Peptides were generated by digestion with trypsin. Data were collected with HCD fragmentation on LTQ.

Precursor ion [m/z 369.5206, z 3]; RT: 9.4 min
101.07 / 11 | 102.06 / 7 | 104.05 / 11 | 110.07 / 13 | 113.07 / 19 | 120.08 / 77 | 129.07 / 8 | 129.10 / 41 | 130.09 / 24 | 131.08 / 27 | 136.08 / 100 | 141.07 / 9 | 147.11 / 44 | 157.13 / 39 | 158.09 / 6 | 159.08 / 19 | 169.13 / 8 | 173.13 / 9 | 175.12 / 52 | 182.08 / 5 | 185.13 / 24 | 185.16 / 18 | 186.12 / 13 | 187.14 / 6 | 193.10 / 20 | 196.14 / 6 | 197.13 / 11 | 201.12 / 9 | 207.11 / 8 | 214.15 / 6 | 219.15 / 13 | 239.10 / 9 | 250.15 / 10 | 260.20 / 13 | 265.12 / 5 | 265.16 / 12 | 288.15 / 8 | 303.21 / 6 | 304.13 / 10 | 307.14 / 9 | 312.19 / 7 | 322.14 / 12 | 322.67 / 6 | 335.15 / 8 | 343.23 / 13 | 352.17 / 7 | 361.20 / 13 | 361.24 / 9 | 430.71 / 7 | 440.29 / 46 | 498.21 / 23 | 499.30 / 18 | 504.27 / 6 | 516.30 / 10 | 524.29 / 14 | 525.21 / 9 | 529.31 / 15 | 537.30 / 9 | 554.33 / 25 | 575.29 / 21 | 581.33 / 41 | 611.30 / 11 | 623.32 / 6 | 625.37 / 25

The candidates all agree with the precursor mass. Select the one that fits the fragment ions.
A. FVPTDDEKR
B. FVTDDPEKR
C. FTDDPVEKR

The answer is FVTDDPEKR, option B. Series b and y, matched ions: 3 for A, 6 for B and 2 for C.

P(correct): 99%
Peak annotations: imm(E) at 102.06 | imm(F) at 120.08 | y1-NH3 at 158.09 | y1 at 175.12 | a2 at 219.15 | y4^2+ at 265.16 | y2 at 303.21 | y5^2+ at 322.67 | y7^2+ at 430.71 | y4 at 529.31